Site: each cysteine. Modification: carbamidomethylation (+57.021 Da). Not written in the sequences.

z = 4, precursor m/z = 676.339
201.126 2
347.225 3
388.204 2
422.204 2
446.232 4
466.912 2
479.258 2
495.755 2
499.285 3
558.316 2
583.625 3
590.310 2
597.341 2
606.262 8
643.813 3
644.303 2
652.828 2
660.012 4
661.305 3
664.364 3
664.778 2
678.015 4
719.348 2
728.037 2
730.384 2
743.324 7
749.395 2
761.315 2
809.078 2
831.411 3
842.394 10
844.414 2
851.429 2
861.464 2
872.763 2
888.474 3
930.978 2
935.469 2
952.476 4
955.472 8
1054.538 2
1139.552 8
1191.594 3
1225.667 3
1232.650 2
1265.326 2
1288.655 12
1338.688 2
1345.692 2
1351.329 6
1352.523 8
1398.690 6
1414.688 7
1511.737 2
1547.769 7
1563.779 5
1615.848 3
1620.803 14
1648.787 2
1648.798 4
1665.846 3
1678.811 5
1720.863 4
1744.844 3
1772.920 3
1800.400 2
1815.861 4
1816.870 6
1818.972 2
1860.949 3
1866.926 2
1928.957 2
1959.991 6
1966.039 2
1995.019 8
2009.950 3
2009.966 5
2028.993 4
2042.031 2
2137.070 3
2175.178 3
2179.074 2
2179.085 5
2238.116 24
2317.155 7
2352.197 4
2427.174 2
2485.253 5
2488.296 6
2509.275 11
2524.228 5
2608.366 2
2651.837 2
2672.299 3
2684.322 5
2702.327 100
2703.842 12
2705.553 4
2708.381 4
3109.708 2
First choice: SEAVHHLIHDFQPHVIVHCAAER (99%)
Modifications: only the fixed ones; Formula: C119H180N38O33S; Monoisotopic mass: 2701.3296 Da; Matched intensity: 49%; Cleavages seen: 15 of 22; Species: Mus musculus; Measured neutral mass: 2701.327 Da; Residues the ladder does not order: S1-H5, A20-R23
Annotated peaks: 2702.327 -> p, 1620.803 -> a14, 1288.655 -> y11, 842.394 -> y7, 955.472 -> y8, 606.262 -> y5, 1139.552 -> b10, 1414.688 -> b12, 743.324 -> y6, 1959.991 -> b17, 1816.870 -> y15 13C, 1398.690 -> y12-H2O, 1563.779 -> y13, 2179.085 -> y18, 1678.811 -> y14, 1648.798 -> b14, 1815.861 -> y15, 446.232 -> y4, 661.305 -> b6, 1191.594 -> y10, 1860.949 -> b16, 643.813 -> b11²⁺, 1054.538 -> y9, 930.978 -> b16²⁺, 1928.957 -> y16, 479.258 -> internal-LIHD, 2042.031 -> y17, 1511.737 -> b13

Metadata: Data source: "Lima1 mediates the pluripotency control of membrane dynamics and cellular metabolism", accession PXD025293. The analysed material came from Mus musculus. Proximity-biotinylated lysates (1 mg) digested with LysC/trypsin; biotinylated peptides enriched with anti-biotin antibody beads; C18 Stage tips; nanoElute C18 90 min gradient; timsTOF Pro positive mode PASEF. Recorded for this sample: treatment: proximity-dependent biotinylation of Lima1 interactors; extract: anti-biotin antibody enrichment of biotinylated peptides. The digesting enzyme was trypsin. Instrument = timsTOF Pro. Multiply charged fragments may be listed at their singly charged m/z, since the data were charge-deconvoluted.